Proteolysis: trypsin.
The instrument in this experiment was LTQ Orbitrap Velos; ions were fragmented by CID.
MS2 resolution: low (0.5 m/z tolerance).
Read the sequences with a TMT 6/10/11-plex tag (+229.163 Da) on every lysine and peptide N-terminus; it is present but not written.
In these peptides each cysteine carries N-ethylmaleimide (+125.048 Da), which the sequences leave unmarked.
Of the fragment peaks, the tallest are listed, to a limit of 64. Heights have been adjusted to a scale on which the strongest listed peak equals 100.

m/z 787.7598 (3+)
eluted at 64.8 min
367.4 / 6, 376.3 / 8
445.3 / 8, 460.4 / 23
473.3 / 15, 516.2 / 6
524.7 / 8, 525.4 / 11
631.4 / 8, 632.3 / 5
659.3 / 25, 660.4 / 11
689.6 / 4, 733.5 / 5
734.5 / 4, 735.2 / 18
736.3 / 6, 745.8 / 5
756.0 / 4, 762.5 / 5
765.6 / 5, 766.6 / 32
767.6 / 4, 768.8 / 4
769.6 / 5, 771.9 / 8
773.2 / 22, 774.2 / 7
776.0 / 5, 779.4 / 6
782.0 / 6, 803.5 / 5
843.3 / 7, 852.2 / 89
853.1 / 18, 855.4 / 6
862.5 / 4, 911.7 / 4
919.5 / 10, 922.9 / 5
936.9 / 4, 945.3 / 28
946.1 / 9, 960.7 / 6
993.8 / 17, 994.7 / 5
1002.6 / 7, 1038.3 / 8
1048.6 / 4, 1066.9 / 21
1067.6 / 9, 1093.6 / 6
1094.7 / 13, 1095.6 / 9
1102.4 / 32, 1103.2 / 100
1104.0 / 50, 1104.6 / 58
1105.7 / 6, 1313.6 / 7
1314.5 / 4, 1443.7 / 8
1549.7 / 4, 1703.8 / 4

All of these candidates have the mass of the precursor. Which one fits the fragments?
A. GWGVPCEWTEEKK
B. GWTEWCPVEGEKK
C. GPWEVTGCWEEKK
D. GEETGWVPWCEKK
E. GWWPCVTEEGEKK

The answer is E, GWWPCVTEEGEKK.

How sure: secure, 99%
Ions assigned:
367.4 y2^2
376.3 y1
445.3 a2
460.4 y4^2 or y8^3
473.3 b2
524.7 y5^2
659.3 b3
660.4 b3 isotope
689.6 y8^2
733.5 y2
782.0 precursor-H2O^3
803.5 y9^2
852.2 y10^2
862.5 y3
919.5 y4
945.3 y11^2
993.8 b12^2
1038.3 y12^2
1048.6 y5
1313.6 b8
1314.5 b8 isotope